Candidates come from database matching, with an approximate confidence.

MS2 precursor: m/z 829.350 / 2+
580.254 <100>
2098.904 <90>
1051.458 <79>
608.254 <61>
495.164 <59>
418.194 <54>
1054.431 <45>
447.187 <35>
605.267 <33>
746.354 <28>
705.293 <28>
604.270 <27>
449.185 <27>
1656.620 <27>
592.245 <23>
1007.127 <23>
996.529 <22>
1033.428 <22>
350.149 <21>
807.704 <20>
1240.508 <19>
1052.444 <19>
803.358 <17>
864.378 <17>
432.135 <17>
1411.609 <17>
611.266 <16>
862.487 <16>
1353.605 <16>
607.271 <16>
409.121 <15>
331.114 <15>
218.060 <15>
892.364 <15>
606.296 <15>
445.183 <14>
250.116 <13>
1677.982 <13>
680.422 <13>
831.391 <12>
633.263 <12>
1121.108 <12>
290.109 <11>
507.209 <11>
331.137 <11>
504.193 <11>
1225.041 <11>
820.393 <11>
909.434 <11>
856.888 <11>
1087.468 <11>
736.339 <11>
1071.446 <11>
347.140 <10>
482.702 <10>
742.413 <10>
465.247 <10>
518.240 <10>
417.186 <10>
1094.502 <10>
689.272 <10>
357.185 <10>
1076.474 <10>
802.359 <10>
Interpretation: NYC(+57.02)GLPGEYWLGND
Certainty: favoured, 75%
Other contenders: something unlisted [outside chance, 25%]
Precursor neutral mass: 1656.685 Da
Ion assignments:
418.194,y4
604.270,y5
495.164,b4
608.254,b5
705.293,b6
1054.431,b9
1240.508,b10
1353.605,b11
1033.428,y9-NH3
250.116,a2
580.254,a5
447.187,int PGEY
633.263,int PGEYW
746.354,int PGEYWL

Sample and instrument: Sample source (organism): Homo sapiens. Protein cleavage by trypsin. Instrument | timsTOF Pro. Peaks come from MaxQuant's processed lists, in which most multiply charged fragments are given as 1+.